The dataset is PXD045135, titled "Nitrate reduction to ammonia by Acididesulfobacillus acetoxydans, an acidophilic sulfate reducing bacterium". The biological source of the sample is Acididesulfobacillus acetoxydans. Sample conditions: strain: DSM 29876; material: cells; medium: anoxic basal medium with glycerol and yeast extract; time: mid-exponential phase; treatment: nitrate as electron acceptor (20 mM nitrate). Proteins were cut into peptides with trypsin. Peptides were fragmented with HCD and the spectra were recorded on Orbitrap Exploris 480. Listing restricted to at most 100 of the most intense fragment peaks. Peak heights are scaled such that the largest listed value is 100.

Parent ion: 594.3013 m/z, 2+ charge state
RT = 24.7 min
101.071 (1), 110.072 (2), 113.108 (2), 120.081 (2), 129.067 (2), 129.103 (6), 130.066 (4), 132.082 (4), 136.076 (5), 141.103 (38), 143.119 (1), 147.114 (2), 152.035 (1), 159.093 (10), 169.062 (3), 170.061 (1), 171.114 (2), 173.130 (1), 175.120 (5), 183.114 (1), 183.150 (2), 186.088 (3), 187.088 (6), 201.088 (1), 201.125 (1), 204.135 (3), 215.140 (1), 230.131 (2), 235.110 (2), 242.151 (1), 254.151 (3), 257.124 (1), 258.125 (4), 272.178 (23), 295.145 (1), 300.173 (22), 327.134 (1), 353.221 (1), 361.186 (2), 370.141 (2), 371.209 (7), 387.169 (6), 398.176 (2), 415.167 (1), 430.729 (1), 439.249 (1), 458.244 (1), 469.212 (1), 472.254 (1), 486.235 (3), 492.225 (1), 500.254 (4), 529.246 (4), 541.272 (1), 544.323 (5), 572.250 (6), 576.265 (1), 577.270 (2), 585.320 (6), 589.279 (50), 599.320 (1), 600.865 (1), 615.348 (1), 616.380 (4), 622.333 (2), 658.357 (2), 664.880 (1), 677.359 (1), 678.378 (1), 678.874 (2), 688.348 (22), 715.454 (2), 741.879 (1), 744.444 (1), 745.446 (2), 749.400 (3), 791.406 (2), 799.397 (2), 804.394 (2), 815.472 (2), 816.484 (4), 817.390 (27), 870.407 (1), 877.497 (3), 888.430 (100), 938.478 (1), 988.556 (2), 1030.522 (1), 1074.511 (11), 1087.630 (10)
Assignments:
Imm-W 159.09
y1 175.12
internal AE 201.09
internal WA-CO 230.13
internal WA 258.13
a2 272.18
y5++ 295.15
b2 300.17
y3 361.19
b3 371.21
internal WAE 387.17
internal PMGE 415.17
internal WAEV 486.24
y4 492.23
b4 500.25
y9-NH3++ 529.25
y5-NH3 572.25
y5 589.28
b5 599.32
y6 688.35
y7 817.39
y8 888.43
y9 1074.51
Assignment: IWAEVPMGER (almost certain)
Mass error: +6.4 ppm
Share of listed intensity explained: 63%
Bonds covered: 8 of 9
From protein: 4Fe-4S ferredoxin-type, iron-sulphur binding domain protein (DEACI_0458, A0A8S0W6G6)
Position in protein: 324-333
Taxon: Acididesulfobacillus acetoxydans
Precursor neutral mass: 1186.588 Da
Order not fixed by the main ion series: G8-E9
Another precursor seems to contribute: GQAYYIPIKYSQVPR [z=3] - b2 186.09, b3 257.12, y6 749.40, y7 877.50, y9 1087.63